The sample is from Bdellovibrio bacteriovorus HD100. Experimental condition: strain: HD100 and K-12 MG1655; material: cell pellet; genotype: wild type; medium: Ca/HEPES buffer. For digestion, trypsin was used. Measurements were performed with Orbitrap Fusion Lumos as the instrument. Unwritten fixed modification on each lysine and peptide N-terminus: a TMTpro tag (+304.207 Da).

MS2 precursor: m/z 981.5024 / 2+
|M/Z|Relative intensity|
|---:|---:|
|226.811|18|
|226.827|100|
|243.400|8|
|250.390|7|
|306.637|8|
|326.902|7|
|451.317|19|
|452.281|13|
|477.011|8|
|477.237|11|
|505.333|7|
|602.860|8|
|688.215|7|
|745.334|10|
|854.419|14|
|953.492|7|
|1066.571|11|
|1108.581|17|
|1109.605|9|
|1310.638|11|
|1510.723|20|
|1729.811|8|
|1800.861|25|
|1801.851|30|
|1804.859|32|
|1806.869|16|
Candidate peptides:
* FAESDVLYMANIER 90%
Theoretical neutral mass: 1960.9889 Da
Error: +0.7 ppm
Observed mass: 1960.990 Da
Labelled peaks: 1108.581 [y9], 1310.638 [y11], 1510.723 [y13], 452.281 [b1], 854.419 [b5], 953.492 [b6], 1066.571 [b7]